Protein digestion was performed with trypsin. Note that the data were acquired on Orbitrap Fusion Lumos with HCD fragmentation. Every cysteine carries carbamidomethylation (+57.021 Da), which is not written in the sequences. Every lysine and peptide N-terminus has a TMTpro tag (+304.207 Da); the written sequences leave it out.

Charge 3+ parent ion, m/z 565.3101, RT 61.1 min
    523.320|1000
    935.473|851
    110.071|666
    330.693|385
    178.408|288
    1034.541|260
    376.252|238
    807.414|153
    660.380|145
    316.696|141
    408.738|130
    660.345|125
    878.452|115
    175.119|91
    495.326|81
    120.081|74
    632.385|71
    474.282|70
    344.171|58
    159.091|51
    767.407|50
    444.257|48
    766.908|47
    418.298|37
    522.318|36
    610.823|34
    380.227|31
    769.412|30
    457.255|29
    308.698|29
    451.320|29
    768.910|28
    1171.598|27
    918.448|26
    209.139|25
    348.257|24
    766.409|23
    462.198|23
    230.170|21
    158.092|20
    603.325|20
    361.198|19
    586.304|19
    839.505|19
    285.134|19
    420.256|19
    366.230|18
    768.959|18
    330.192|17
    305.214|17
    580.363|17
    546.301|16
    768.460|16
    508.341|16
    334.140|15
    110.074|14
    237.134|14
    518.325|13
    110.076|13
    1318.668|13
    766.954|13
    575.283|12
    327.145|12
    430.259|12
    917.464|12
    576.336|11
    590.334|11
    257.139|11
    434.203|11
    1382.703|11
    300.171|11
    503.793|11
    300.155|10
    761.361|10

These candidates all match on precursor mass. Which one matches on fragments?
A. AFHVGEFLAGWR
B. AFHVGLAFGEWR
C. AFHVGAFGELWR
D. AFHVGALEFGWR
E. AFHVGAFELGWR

It is C, AFHVGAFGELWR. In terms of matched b and y ions, the counts are 15 for A, 14 for B, 21 for C, 16 for D and 17 for E.

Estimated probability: 0.99
Identified fragments: [(110.071, "immonium H"), (120.081, "immonium F"), (158.092, "y1-NH3+"), (159.091, "immonium W"), (175.119, "y1+"), (209.139, "HV-CO internal"), (237.134, "HV internal"), (257.139, "FH-CO internal"), (285.134, "FH internal"), (300.155, "GEL internal"), (300.171, "LW internal"), (305.214, "tag ion"), (330.693, "b3++"), (334.140, "FGE internal"), (344.171, "y2-NH3+"), (348.257, "a1+"), (361.198, "y2+"), (376.252, "b1+"), (380.227, "b4++"), (408.738, "b5++"), (444.257, "b6++"), (457.255, "y3-NH3+"), (474.282, "y3+"), (495.326, "a2+"), (523.320, "b2+"), (546.301, "b8++"), (586.304, "y10++"), (603.325, "y4+"), (610.823, "b9++"), (632.385, "a3+"), (660.345, "y5+"), (660.380, "b3+"), (807.414, "y6+"), (878.452, "y7+"), (917.464, "y8-H2O+"), (918.448, "y8-NH3+"), (935.473, "y8+"), (1034.541, "y9+"), (1171.598, "y10+"), (1318.668, "y11+")]